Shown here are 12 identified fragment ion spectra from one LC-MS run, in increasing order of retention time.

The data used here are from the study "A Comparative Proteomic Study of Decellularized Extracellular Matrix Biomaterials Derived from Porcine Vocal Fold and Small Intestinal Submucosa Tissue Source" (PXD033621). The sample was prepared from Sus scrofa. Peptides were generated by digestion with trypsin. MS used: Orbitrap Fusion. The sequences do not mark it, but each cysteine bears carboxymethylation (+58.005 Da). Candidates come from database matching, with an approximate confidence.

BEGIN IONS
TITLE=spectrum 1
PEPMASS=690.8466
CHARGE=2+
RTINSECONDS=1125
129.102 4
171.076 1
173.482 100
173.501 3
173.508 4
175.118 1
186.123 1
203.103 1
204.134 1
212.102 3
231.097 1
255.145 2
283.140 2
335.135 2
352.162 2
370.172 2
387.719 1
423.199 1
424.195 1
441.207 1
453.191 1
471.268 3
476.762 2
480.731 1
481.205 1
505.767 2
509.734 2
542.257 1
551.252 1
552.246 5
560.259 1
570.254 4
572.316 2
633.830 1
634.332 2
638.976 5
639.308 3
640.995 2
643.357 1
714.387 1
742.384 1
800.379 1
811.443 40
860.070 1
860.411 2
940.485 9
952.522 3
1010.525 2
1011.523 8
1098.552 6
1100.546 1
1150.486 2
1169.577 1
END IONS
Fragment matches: 175.12 -> y1, 212.10 -> b3, 255.15 -> a4, 283.14 -> b4, 352.16 -> b5-H2O, 370.17 -> b5, 423.20 -> b6-H2O, 441.21 -> b6, 471.27 -> y5, 542.26 -> a7, 552.25 -> b7-H2O, 570.25 -> b7, 572.32 -> y6, 633.83 -> y14^2+, 634.33 -> y14^2+ iso1, 643.36 -> y7, 714.39 -> y8, 811.44 -> y9, 940.49 -> y10, 1011.52 -> y11, 1098.55 -> y12, 1169.58 -> y13
Candidate sequences:
1. GGPASAEPAATPAGAR, probability 0.99

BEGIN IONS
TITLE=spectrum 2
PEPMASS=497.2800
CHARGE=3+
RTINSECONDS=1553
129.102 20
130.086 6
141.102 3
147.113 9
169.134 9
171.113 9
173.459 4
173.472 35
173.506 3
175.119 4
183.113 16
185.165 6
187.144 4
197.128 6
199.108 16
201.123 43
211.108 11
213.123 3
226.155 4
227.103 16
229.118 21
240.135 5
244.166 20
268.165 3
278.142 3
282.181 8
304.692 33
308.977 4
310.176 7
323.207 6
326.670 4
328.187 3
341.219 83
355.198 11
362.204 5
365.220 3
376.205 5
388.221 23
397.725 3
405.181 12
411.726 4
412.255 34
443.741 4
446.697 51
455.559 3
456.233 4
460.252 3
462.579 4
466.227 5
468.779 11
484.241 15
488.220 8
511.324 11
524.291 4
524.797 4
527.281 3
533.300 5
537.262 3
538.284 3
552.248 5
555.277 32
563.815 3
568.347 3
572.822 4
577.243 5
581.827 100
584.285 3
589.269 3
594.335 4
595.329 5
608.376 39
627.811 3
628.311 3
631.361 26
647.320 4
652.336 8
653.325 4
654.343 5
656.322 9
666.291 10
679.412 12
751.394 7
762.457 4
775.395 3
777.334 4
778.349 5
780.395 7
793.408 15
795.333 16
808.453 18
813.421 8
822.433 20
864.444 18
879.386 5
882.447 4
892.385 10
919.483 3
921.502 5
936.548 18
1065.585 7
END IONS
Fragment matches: 129.10 -> y1-H2O, 130.09 -> y1-NH3, 147.11 -> y1, 171.11 -> y3^2+, 226.16 -> y2-H2O, 244.17 -> y2, 268.17 -> int GLP, 282.18 -> b5-H2O^2+, 304.69 -> y6^2+, 323.21 -> y3-H2O, 341.22 -> y3, 355.20 -> int PEK, 365.22 -> int GLPP, 397.73 -> y8^2+, 608.38 -> y6, 679.41 -> y7, 793.41 -> b7-H2O, 864.44 -> b8-H2O
Candidate sequences:
1. LLPEKDDAGLPPPK, probability 0.90
Further peaks fit a co-eluting peptide: TPENFPCK/2 at m/z 497.22, with 199.11 -> b2, 405.18 -> y3, 552.25 -> y4, 666.29 -> y5, 795.33 -> y6, 892.39 -> y7

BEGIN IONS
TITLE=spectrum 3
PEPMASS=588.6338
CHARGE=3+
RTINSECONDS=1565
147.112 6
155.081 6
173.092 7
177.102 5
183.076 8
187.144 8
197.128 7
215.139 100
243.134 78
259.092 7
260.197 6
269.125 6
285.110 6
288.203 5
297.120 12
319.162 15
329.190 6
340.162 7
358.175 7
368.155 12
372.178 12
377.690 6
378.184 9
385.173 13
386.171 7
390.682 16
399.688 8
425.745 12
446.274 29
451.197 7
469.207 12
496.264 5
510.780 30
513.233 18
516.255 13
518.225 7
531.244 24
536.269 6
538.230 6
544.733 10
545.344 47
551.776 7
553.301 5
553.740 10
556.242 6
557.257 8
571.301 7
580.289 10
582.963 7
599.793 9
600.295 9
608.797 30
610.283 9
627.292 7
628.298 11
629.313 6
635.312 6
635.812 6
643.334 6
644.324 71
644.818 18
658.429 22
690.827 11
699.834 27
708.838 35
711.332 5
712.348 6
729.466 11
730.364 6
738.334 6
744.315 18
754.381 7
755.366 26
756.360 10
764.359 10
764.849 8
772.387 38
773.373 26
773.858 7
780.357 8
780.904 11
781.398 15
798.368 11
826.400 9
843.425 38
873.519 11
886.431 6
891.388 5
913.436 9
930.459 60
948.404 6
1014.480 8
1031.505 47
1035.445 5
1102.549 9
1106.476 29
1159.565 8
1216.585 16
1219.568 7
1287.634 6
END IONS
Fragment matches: 147.11 -> y1, 446.27 -> y5, 496.26 -> b5, 518.23 -> b10^2+, 544.73 -> b11-H2O^2+, 545.34 -> y6, 553.74 -> b11^2+, 582.96 -> precursor-NH3^3+, 610.28 -> b12^2+, 643.33 -> b6, 658.43 -> y7, 729.47 -> y8, 730.36 -> b7, 873.52 -> y10, 891.39 -> b8, 948.40 -> b9, 1035.45 -> b10, 1106.48 -> b11, 1219.57 -> b12
Candidate sequences:
1. GRPQGFSCGSAIVGGGKK, probability 0.99

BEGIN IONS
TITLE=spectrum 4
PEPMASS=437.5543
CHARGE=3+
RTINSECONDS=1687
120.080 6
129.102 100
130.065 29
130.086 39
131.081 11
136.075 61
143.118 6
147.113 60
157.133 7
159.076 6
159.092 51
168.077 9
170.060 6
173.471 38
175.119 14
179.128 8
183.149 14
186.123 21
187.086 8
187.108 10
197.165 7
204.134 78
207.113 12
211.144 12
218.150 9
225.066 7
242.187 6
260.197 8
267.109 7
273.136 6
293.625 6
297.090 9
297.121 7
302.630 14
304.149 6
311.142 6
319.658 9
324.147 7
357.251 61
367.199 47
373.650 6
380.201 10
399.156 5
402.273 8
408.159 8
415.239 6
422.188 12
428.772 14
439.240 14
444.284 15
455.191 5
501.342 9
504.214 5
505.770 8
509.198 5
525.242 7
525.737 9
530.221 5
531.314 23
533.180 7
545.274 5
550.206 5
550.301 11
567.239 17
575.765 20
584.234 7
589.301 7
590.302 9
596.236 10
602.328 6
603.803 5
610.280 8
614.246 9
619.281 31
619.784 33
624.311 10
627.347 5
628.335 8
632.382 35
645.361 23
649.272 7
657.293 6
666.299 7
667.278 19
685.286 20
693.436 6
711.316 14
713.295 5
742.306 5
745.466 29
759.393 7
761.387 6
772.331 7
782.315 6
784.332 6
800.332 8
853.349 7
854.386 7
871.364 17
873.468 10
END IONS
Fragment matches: 129.10 -> y1-H2O, 130.09 -> y1-NH3, 147.11 -> y1, 159.09 -> immonium W, 179.13 -> y3^2+, 242.19 -> y2-H2O, 260.20 -> y2, 273.14 -> a2, 357.25 -> y3, 444.28 -> y4, 505.77 -> y9^2+, 531.31 -> y5, 550.21 -> b4-NH3, 567.24 -> b4, 590.30 -> y10-NH3^2+, 627.35 -> y6-H2O, 628.34 -> y6-NH3, 645.36 -> y6, 649.27 -> b5-NH3, 666.30 -> b5, 873.47 -> y8
Candidate sequences:
1. NWHEVNSSPLK, probability 0.99

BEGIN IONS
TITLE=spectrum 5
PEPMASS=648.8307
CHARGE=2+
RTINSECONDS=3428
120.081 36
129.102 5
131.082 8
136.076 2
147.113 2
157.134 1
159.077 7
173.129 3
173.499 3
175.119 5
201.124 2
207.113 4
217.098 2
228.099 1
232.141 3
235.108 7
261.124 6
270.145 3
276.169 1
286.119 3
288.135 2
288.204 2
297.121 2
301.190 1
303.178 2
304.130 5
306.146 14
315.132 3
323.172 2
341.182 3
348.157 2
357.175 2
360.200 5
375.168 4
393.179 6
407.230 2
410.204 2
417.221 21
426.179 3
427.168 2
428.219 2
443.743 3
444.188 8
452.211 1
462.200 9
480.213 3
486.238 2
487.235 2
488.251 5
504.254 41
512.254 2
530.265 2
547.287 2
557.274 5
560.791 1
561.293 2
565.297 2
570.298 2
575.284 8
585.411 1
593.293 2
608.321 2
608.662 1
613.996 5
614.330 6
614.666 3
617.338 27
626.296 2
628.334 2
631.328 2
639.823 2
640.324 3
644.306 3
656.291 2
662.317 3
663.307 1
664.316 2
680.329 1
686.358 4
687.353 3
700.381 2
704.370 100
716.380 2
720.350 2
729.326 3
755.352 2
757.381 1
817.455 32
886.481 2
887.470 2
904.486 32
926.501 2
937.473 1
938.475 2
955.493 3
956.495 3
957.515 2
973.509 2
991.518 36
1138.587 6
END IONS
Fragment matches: 120.08 -> immonium F, 131.08 -> a2, 159.08 -> b2, 173.13 -> int SI-CO, 175.12 -> y1, 201.12 -> int SI, 207.11 -> int FS-CO, 217.10 -> int FS-H2O, 232.14 -> y2, 235.11 -> int FS, 288.14 -> b3-H2O, 303.18 -> y3, 306.15 -> b3, 360.20 -> y4, 375.17 -> b4-H2O, 393.18 -> b4, 417.22 -> y5, 443.74 -> y10-H2O^2+, 452.21 -> a5, 462.20 -> b5-H2O, 480.21 -> b5, 486.24 -> y6-H2O, 504.25 -> y6, 560.79 -> y12-H2O^2+, 565.30 -> a6, 575.28 -> b6-H2O, 593.29 -> b6, 617.34 -> y7, 639.82 -> precursor-H2O^2+, 640.32 -> precursor-NH3^2+, 662.32 -> b7-H2O, 680.33 -> b7, 686.36 -> y8-H2O, 704.37 -> y8, 817.46 -> y9, 886.48 -> y10-H2O, 904.49 -> y10, 937.47 -> b10, 973.51 -> y11-H2O, 991.52 -> y11, 1138.59 -> y12
Candidate sequences:
1. SAFSSISLSGGAGR, probability 0.99

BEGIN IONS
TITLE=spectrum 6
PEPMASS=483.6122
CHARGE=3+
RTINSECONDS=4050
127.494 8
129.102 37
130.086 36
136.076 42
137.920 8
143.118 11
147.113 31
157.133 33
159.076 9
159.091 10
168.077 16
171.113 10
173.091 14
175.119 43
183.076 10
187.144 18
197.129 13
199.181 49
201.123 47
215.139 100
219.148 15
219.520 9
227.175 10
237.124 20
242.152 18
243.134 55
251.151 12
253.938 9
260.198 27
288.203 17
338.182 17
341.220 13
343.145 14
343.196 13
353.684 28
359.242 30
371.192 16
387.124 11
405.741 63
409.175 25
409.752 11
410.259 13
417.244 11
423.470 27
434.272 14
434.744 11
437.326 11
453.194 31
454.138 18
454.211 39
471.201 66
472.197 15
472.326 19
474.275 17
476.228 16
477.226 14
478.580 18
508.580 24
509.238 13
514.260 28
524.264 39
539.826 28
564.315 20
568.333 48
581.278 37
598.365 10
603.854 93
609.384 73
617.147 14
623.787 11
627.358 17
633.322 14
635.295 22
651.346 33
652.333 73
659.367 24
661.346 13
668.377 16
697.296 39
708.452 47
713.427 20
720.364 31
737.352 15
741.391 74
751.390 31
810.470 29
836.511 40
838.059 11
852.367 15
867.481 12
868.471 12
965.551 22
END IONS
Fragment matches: 175.12 -> y1, 215.14 -> a2, 242.15 -> int AGL, 243.13 -> b2, 288.20 -> y2, 343.20 -> a4, 359.24 -> y3, 371.19 -> b4, 472.33 -> y4, 474.28 -> y8-H2O^2+, 539.83 -> y9^2+, 568.33 -> y10^2+, 603.85 -> y11^2+, 609.38 -> y5, 659.37 -> y12-H2O^2+, 668.38 -> y12^2+, 708.45 -> y6, 741.39 -> b7, 836.51 -> y7, 965.55 -> y8
Candidate sequences:
1. LEAGLEQVHLALR, probability 0.99

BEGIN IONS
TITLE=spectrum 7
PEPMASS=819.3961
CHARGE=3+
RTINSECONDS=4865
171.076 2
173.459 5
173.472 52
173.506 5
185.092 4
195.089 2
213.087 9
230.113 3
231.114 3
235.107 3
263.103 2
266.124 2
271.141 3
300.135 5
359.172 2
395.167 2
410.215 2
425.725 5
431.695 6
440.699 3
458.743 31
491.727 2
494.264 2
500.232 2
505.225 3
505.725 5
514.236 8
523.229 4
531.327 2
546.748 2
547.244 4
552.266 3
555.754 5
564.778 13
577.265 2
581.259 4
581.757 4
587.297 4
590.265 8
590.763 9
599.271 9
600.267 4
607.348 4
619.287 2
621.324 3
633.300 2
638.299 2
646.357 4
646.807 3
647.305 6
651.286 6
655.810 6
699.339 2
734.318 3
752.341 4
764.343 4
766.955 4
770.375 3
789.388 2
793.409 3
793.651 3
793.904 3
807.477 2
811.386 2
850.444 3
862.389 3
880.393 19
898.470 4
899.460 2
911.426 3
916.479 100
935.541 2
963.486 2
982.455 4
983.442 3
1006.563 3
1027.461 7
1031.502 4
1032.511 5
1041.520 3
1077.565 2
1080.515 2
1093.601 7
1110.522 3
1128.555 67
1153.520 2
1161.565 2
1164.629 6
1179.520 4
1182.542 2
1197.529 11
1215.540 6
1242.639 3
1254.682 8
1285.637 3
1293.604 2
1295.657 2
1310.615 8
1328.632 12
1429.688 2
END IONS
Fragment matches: 185.09 -> int PD-CO, 195.09 -> b2, 213.09 -> int PD, 230.11 -> int QT, 266.12 -> b3, 395.17 -> b4, 410.22 -> y7^2+, 431.70 -> b8-H2O^2+, 440.70 -> b8^2+, 458.74 -> y8^2+, 494.26 -> y4, 505.23 -> b5-H2O, 505.73 -> b9-NH3^2+, 514.24 -> b9^2+, 523.23 -> b5, 552.27 -> int PPDIE, 555.75 -> b10-H2O^2+, 564.78 -> y10^2+, 599.27 -> b11-H2O^2+, 607.35 -> y5, 621.32 -> y11^2+, 651.29 -> b6, 655.81 -> b12-H2O^2+, 699.34 -> int PPDIEF, 734.32 -> b7-H2O, 752.34 -> b7, 862.39 -> b8-H2O, 880.39 -> b8, 898.47 -> y8-H2O, 899.46 -> y8-NH3, 916.48 -> y8, 1027.46 -> b9, 1031.50 -> y9, 1032.51 -> y9 iso1, 1128.56 -> y10, 1197.53 -> b11-H2O, 1215.54 -> b11, 1310.62 -> b12-H2O, 1328.63 -> b12
Candidate sequences:
1. GHAEQQTQFTSLPDPPDIEFAK, probability 0.99

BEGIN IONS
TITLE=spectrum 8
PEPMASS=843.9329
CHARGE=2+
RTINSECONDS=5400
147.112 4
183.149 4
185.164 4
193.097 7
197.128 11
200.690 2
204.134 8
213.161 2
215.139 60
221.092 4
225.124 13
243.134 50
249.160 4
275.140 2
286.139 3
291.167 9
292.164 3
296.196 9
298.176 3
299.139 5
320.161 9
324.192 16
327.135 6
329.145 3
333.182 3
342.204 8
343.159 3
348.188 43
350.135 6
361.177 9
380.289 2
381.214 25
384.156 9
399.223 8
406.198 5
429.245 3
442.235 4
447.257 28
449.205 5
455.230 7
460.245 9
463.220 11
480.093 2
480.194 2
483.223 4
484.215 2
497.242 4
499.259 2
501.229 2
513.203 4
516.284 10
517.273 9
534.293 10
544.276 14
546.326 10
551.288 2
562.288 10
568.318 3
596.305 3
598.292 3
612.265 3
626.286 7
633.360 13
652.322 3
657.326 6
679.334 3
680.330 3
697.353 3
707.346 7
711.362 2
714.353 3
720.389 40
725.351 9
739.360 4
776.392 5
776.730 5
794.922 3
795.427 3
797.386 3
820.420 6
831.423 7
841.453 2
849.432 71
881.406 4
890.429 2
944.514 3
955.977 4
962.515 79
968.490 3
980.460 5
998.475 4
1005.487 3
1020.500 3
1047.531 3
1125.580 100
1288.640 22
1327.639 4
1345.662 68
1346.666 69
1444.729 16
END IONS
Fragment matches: 147.11 -> y1, 185.16 -> int LV-CO, 193.10 -> int GY-CO, 204.13 -> y2, 213.16 -> int LV, 215.14 -> a2, 221.09 -> int GY, 225.12 -> b2-H2O, 243.13 -> b2, 291.17 -> y3, 299.14 -> int YY-CO, 320.16 -> int VGY, 324.19 -> b3-H2O, 327.14 -> int YY, 342.20 -> b3, 348.19 -> y4, 381.21 -> b4-H2O, 384.16 -> int GYY, 399.22 -> b4, 406.20 -> int YIE, 429.25 -> y5-H2O, 447.26 -> y5, 483.22 -> int VGYY, 497.24 -> int GYYI, 534.29 -> a5, 544.28 -> b5-H2O, 546.33 -> y6, 562.29 -> b5, 633.36 -> y7, 697.35 -> a6, 707.35 -> b6-H2O, 714.35 -> y14-NH3^2+, 720.39 -> y8, 725.35 -> b6, 820.42 -> b7-H2O, 831.42 -> y9-H2O, 849.43 -> y9, 944.51 -> y10-H2O, 962.52 -> y10, 1125.58 -> y11, 1288.64 -> y12, 1345.66 -> y13, 1346.67 -> y13 iso1, 1444.73 -> y14
Candidate sequences:
1. ELVGYYIESSVVGSGK, probability 0.99

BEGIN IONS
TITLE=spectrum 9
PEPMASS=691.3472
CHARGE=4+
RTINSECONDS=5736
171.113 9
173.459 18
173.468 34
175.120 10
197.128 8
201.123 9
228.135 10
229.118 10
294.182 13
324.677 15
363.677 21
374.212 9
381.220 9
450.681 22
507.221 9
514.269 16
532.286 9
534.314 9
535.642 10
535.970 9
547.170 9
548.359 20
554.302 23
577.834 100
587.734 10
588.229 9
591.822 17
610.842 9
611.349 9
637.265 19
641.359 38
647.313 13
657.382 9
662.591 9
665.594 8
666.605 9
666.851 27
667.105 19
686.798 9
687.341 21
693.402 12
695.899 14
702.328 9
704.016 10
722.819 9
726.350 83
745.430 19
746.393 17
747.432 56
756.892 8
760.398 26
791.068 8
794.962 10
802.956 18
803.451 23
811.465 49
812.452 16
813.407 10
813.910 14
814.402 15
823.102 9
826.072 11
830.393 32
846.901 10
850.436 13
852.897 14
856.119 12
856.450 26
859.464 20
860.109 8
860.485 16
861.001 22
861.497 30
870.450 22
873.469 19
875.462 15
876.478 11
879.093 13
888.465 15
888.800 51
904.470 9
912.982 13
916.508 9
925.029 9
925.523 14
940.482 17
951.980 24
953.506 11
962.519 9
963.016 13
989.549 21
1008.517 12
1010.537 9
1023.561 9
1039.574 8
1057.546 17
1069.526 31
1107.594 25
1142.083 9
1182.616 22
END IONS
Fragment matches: 175.12 -> y1, 374.21 -> y4, 450.68 -> b7^2+, 507.22 -> b8^2+, 514.27 -> y6-H2O, 532.29 -> y6, 554.30 -> y11^2+, 587.73 -> b9^2+, 610.84 -> y12^2+, 611.35 -> y12^2+ iso1, 637.27 -> b10^2+, 647.31 -> y7, 686.80 -> b11^2+, 695.90 -> y14^2+, 745.43 -> y15^2+, 760.40 -> y8, 794.96 -> y16^2+, 856.45 -> y9-NH3, 875.46 -> y17^2+, 1010.54 -> y10, 1107.59 -> y11
Candidate sequences:
1. KSCEEHQLCVVAVLPHILDTGAAGR, probability 0.99

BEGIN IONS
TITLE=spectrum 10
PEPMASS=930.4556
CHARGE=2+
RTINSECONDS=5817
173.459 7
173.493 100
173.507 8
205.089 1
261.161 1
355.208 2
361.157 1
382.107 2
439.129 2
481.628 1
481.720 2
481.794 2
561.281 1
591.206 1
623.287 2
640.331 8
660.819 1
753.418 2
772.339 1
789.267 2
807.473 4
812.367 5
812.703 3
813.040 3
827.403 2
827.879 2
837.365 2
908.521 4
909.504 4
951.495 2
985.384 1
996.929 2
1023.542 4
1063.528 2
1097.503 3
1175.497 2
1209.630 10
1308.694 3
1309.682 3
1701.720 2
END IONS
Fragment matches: 355.21 -> y3, 807.47 -> y7, 837.37 -> b7, 908.52 -> y8, 1023.54 -> y9, 1209.63 -> y10, 1308.69 -> y11
Candidate sequences:
1. GIGCYVWDTPEILHAK, probability 0.90

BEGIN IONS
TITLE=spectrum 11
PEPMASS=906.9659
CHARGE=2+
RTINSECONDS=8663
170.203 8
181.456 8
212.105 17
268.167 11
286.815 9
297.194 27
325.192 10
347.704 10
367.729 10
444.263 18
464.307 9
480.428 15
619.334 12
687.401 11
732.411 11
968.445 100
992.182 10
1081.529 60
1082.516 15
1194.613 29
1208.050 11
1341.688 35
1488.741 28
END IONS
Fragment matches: 212.11 -> b3, 268.17 -> int PGL, 297.19 -> a4, 325.19 -> b4, 619.33 -> b6, 732.41 -> b7, 968.45 -> y8, 1081.53 -> y9, 1194.61 -> y10, 1341.69 -> y11, 1488.74 -> y12
Candidate sequences:
1. GPGLFFILPCTDSFIK, probability 0.90

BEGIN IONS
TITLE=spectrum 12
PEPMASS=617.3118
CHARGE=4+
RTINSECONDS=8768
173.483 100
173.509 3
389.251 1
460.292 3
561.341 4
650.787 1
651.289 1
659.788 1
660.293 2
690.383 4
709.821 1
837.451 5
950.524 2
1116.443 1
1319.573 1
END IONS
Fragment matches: 389.25 -> y3, 460.29 -> y4, 561.34 -> y5, 650.79 -> b12-H2O^2+, 651.29 -> b12-NH3^2+, 659.79 -> b12^2+, 660.29 -> b12^2+ iso1, 690.38 -> y6, 837.45 -> y7, 950.52 -> y8, 1116.44 -> b10-H2O
Candidate sequences:
1. EDEDDKTVSDLAVVLFETATLR, probability 0.90